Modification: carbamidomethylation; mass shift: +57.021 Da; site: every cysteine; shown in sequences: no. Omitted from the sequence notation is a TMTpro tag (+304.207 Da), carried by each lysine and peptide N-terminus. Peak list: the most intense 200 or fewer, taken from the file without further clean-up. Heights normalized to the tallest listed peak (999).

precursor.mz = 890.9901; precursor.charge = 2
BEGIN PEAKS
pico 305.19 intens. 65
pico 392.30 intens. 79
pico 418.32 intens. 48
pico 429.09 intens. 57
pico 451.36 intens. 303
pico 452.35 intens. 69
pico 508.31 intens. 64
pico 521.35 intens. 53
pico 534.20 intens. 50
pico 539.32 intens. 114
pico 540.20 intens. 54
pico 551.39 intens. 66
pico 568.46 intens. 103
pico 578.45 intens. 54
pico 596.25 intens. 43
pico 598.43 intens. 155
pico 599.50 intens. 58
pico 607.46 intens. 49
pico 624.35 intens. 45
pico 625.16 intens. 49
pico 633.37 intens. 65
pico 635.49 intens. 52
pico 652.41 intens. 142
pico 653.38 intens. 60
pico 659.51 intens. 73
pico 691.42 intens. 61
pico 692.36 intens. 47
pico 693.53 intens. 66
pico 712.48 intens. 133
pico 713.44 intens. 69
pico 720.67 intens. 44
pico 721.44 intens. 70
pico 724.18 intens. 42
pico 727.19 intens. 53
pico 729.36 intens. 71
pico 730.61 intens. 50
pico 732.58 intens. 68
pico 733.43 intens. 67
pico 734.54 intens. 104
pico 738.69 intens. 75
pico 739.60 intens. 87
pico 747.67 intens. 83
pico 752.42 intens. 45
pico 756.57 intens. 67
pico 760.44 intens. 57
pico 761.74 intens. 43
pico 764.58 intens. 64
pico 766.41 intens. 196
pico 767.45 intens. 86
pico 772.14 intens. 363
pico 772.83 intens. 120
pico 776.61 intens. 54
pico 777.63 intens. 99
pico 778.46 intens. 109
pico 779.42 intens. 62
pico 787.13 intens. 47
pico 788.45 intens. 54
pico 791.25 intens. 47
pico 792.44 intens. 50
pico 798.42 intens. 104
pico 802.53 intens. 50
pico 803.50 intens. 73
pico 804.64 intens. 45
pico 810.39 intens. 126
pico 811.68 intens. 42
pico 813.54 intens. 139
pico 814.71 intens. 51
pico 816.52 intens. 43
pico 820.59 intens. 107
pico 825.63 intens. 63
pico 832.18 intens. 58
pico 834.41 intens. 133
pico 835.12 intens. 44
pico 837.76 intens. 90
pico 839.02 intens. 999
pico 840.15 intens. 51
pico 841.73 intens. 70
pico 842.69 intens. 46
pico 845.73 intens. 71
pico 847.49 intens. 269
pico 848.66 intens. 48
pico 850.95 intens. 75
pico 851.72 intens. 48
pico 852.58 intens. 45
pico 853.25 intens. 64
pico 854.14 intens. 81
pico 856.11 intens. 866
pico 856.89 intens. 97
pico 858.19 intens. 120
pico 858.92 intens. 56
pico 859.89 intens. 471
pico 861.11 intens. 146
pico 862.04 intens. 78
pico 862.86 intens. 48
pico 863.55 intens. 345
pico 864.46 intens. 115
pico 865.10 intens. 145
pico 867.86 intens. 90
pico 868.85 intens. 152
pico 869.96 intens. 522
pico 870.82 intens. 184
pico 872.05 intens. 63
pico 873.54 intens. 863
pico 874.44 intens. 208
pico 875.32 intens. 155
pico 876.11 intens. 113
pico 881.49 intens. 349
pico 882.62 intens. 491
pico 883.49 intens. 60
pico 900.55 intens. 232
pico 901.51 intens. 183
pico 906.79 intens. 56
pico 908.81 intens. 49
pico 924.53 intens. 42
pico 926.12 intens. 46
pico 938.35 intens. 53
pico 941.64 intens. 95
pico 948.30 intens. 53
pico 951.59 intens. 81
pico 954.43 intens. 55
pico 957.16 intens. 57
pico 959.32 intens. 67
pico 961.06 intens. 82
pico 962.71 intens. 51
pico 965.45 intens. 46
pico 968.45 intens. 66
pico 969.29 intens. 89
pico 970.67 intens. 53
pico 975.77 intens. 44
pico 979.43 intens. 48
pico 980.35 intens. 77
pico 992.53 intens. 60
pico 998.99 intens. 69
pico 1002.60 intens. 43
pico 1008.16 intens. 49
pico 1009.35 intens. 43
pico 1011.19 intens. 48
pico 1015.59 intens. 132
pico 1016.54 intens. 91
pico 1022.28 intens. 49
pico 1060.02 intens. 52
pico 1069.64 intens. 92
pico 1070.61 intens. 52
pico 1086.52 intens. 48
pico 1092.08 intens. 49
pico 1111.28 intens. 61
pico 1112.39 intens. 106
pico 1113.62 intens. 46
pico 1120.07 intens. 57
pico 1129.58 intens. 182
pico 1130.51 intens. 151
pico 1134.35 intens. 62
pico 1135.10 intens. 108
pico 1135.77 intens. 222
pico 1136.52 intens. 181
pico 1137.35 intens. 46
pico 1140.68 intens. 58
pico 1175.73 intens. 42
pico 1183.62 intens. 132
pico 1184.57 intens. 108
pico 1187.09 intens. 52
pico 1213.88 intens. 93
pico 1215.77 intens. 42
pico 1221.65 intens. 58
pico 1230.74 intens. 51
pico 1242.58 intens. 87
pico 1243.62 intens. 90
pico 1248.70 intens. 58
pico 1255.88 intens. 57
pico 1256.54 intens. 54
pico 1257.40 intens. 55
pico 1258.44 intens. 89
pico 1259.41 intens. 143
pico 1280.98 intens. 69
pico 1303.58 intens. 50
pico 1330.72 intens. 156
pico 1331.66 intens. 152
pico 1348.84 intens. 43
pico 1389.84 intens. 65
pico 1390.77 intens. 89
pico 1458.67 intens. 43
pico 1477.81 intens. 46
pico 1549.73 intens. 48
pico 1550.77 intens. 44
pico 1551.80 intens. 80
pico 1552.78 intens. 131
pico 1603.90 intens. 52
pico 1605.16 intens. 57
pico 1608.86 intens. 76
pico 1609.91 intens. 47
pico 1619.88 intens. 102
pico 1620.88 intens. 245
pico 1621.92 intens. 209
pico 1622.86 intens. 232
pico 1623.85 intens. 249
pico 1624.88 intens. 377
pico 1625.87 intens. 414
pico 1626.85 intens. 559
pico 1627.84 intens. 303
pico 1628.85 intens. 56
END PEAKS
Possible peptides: {"SFLNDSTNFK": "99%"}
PTMs: only the fixed ones
Precursor error: +0.2 ppm
Share of listed intensity explained: 19%
Backbone bonds with an ion: 9 of 9
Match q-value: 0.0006
Fragment matches: 451.36 -> y1 | 598.43 -> y2 | 712.48 -> y3 | 813.54 -> y4 | 900.55 -> y5 | 1015.59 -> y6 | 1129.58 -> y7 | 1242.58 -> y8 | 1389.84 -> y9 | 392.30 -> b1 | 539.32 -> b2 | 652.41 -> b3 | 766.41 -> b4 | 881.49 -> b5 | 968.45 -> b6 | 1069.64 -> b7 | 1183.62 -> b8 | 1330.72 -> b9 | 521.35 -> b2-H2O | 863.55 -> b5-H2O | 951.59 -> b6-NH3 | 624.35 -> a3 | 452.35 -> y1 13C | 540.20 -> b2 13C | 599.50 -> y2 13C | 653.38 -> b3 13C | 713.44 -> y3 13C | 767.45 -> b4 13C | 814.71 -> y4 13C | 1016.54 -> y6 13C | 1070.61 -> b7 13C | 1130.51 -> y7 13C | 1184.57 -> b8 13C | 1331.66 -> b9 13C

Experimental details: Sample: Homo sapiens. Conditions of this sample: material: retina (macular punch inferior to fovea); mixed in multiplex: post-mortem interval 12 h and 18 h, 7 donors; fraction: high pH fraction 31% acetonitrile. Cleaved with trypsin. Instrument used: Orbitrap Eclipse. Fragmentation used: CID. Expect fragment mass errors of up to 0.5 m/z.